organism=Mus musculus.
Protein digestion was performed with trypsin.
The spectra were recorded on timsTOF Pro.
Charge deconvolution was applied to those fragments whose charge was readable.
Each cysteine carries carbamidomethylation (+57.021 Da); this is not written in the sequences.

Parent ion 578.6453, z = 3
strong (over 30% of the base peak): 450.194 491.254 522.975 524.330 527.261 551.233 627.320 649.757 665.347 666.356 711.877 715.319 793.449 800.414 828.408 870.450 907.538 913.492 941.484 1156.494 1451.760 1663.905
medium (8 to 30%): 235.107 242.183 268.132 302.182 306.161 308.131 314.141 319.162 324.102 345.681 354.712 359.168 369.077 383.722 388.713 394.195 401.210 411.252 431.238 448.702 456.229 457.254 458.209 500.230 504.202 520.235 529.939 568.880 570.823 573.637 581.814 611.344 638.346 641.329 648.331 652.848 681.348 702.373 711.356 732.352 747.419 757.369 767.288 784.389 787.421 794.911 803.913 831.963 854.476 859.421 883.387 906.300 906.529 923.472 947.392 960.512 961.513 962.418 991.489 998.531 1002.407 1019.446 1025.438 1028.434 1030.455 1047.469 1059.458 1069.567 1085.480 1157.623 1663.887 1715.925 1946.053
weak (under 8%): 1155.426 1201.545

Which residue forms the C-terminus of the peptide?
Lysine, symbol K.

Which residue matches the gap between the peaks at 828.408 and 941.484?
The residue mass of leucine or isoleucine (L/I) is 113.084, which matches the gap of 113.076.

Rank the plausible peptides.
APSRN[+0.9840]GMILKPHFHK [95%]

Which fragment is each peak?
431.238 y(3) | 665.347 y(5) | 793.449 y(6) | 906.529 y(7) | 831.963 y(14)^2 | 527.261 b(5) | 715.319 b(7) | 828.408 b(8) | 941.484 b(9) | 1069.567 b(10) | 648.331 y(5)-NH3 | 388.713 y(6)-NH3^2 | 923.472 b(9)-H2O | 913.492 a(9)

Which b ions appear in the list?
b5, b7, b8, b9 and b10.

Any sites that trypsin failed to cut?
The missed-cleavage count is 1, with no cut after R4.